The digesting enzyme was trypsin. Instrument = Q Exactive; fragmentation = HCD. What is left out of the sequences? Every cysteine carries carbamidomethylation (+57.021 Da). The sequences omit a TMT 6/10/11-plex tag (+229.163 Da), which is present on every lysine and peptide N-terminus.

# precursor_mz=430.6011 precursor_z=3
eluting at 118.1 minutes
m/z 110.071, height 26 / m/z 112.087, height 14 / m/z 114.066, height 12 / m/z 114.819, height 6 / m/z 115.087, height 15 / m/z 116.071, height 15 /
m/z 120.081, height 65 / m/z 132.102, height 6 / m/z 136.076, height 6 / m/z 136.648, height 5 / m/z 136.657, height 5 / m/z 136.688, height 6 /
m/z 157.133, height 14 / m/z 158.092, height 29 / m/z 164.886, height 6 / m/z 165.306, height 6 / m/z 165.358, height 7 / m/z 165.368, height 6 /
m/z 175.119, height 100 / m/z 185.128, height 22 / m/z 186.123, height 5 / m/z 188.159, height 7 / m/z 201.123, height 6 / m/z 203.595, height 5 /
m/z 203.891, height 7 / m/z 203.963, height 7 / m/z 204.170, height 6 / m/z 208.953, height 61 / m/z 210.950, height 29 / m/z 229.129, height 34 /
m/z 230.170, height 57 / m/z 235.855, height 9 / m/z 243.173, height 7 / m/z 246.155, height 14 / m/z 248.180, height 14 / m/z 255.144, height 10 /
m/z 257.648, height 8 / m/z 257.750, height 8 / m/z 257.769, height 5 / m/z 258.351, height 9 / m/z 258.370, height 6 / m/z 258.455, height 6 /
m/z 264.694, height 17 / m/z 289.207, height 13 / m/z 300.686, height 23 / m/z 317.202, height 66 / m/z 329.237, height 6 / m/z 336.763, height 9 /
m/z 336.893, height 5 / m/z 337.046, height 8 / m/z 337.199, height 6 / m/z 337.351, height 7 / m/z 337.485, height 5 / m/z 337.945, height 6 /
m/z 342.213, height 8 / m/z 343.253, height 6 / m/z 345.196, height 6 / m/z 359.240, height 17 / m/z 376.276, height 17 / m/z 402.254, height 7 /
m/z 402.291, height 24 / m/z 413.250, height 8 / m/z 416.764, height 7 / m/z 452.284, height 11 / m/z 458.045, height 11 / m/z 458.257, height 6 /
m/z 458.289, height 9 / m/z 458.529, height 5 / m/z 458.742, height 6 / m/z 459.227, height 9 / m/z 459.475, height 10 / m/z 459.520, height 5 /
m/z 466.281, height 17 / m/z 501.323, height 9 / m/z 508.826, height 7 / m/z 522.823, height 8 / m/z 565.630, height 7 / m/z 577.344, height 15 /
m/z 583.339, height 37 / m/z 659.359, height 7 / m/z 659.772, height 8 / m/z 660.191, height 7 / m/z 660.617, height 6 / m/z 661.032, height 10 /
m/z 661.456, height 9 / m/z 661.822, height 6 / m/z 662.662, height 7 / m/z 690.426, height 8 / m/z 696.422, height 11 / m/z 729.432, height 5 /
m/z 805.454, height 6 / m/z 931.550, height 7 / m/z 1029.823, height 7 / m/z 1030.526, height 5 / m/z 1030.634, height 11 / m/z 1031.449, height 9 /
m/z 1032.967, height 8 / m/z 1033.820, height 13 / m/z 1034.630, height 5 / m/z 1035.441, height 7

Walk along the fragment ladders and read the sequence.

The precursor's neutral mass is 1288.781 Da, given m/z 430.6011 and charge 3+.

Here is the y series, read from the C-terminus and starting from water plus a proton (19.018):
y1 175.119: +156.101 = R
y2 246.155: +71.036 = A
y3 359.240: +113.085 = L/I
y5 577.344: +218.104 = a gap that could be A + F
y6 690.426: +113.082 = L/I
y7 805.454: +115.028 = D
The whole peptide (MH+) lies 484.33 above the last y ion, matching a gap that could be R + V, after taking off the terminal +229.16

b ladder as read from the N-terminus, with a proton (1.007) as the base:
b1 329.237: +328.230 = V with the terminal +229.16
b? 931.550: +602.313 = a stretch that the mass alone does not identify
Difference between MH+ less water and the last b ion: 340.23 = a stretch that the mass alone does not identify

b 329.237 plus y 805.454 differs from the neutral mass plus two protons by 156.11 = R

These singly charged ions give only part of the sequence: VRDL[218.104 Da]LAR. Any L could be I.

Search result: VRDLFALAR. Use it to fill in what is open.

FA accounts for the 218.104 gap (calc. 218.106).
Calculated mass 1288.782 Da; observed 1288.781 Da.

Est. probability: 99%
Interpreted peaks: 175.119 y1, 246.155 y2, 359.240 y3, 577.344 y5, 690.426 y6, 805.454 y7, 329.237 b1, 243.173 b2++, 300.686 b3++, 931.550 b6, 466.281 b6++, 522.823 b7++, 158.092 y1-NH3, 229.129 y2-NH3, 342.213 y3-NH3, 413.250 y4-NH3, 583.339 b3-NH3, 696.422 b4-NH3, 112.087 imm R-NH3, 120.081 imm F, 230.170 tag ion